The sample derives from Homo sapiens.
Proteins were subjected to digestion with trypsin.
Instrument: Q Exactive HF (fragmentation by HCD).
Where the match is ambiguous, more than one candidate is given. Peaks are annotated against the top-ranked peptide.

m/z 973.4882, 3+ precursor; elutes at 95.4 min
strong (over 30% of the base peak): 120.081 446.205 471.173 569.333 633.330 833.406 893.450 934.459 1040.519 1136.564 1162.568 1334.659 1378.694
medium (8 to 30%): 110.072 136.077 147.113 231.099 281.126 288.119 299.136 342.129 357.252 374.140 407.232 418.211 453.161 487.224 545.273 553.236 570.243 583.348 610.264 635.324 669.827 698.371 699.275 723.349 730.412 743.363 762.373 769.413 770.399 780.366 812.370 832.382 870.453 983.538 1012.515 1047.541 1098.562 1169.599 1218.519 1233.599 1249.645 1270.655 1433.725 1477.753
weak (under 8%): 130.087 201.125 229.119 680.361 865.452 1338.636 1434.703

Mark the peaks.
147.11 (y1), 407.23 (y3), 633.33 (y5), 762.37 (y6), 833.41 (y7), 934.46 (y8), 1047.54 (y9), 1162.57 (y10), 1233.60 (y11), 1334.66 (y12), 1433.73 (y13), 1098.56 (y20^2+), 288.12 (b3), 553.24 (b5), 610.26 (b6), 723.35 (b7), 780.37 (b8), 893.45 (b9), 1040.52 (b10), 1338.64 (b13), 669.83 (b13^2+), 743.36 (b14^2+), 130.09 (y1-17), 569.33 (y5-64), 698.37 (y6-64), 769.41 (y7-64), 983.54 (y9-64), 1270.66 (y12-64), 865.45 (a9), 201.13 (internal VT), 229.12 (internal DL), 231.10 (internal ET), 281.13 (internal PSN-18), 299.14 (internal PSN), 374.14 (internal PEM[+15.9949]), 446.21 (internal FPSN), 487.22 (internal PEM[+15.9949]I), 545.27 (internal PSNFV), 110.07 (imm(H)), 120.08 (imm(F))

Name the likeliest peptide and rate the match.
GETHQGIGLFPSNFVTADLTAEPEM[+15.9949]IK
Conf.: very high

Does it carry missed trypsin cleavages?
None present.

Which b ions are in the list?
b3, b5, b6, b7, b8, b9, b10, b13 and b14.